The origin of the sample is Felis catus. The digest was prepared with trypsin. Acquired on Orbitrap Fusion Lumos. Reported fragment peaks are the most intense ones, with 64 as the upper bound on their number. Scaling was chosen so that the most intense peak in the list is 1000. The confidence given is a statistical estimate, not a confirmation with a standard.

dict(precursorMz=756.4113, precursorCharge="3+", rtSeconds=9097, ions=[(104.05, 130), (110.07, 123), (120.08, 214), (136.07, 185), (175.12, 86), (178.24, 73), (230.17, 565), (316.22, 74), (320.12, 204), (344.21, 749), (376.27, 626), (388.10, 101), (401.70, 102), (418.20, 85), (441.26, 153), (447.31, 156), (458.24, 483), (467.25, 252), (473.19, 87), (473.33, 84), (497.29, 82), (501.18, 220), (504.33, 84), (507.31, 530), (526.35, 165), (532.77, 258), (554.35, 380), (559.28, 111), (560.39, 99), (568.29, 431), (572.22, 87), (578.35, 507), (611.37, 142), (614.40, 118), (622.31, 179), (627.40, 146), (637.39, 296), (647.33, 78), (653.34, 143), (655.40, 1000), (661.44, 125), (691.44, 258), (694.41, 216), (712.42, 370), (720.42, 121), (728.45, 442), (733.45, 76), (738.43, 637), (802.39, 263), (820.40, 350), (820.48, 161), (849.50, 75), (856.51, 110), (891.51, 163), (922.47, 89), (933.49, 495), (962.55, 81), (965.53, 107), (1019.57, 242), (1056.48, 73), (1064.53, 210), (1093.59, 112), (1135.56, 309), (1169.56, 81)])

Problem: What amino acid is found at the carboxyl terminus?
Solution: K = lysine.

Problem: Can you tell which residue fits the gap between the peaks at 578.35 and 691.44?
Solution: The residue mass of leucine or isoleucine (L/I) is 113.08, which matches the gap of 113.09.

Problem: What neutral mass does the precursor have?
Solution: First m/z − 1.00728, then × 3: 2266.212 Da.

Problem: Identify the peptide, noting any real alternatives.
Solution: [TMT6plex]-SMSSPTIMAIGAAELAMK[TMT6plex], 99%

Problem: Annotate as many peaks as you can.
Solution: imm(M) = 104.05, cleaved tag = 230.17, y1 = 376.27, y2 = 507.31, y3 = 578.35, b4 = 622.31, y4 = 691.44, b6-H2O = 802.39, b6 = 820.40, y5 = 820.48, y6 = 891.51, b7 = 933.49, y7 = 962.55, y8 = 1019.57, b8 = 1064.53, b9 = 1135.56

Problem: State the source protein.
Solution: 3-oxoacyl-[acyl-carrier-protein] synthase, mitochondrial (OXSM, A0ABI7X152), residues 115 to 132.

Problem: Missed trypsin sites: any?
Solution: None present.

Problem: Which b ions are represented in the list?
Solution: b4, b6, b7, b8 and b9.

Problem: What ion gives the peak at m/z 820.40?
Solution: m/z 820.40, ion b6, the first 6 residues (SMSSPT), charge 1+.